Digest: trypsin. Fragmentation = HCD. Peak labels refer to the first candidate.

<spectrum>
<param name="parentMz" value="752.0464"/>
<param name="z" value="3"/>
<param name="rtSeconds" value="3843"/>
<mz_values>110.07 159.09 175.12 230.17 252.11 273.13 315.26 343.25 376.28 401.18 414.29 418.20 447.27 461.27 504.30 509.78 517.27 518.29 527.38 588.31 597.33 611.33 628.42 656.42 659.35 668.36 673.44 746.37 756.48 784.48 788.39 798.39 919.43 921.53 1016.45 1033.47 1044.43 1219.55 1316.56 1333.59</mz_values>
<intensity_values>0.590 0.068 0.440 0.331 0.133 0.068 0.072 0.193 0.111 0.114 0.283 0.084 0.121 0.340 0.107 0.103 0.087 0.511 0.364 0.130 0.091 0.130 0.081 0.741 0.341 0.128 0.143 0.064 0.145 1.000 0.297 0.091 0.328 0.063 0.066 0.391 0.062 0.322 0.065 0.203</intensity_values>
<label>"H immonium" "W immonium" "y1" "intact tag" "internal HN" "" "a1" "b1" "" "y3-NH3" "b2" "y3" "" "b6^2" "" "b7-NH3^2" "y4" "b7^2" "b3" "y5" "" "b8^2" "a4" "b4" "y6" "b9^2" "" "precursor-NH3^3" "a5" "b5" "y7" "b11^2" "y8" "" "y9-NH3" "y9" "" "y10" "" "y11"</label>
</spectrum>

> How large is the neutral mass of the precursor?
Computed: 2253.117 Da. Method: (m/z − 1.00728) × 3.

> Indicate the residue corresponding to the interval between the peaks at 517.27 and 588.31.
Gap of 71.04 observed, consistent with residue mass 71.04 for alanine (A).

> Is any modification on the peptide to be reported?
Yes, a TMT 6/10/11-plex tag on the N-terminus.

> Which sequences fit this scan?
[TMT6plex]-LALEQHNWNMEAAVQDR, probability 99%

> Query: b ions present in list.
b1, b2, b3, b4, b5, b6, b7, b8, b9 and b11.

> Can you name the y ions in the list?
y1, y3, y4, y5, y6, y7, y8, y9, y10 and y11.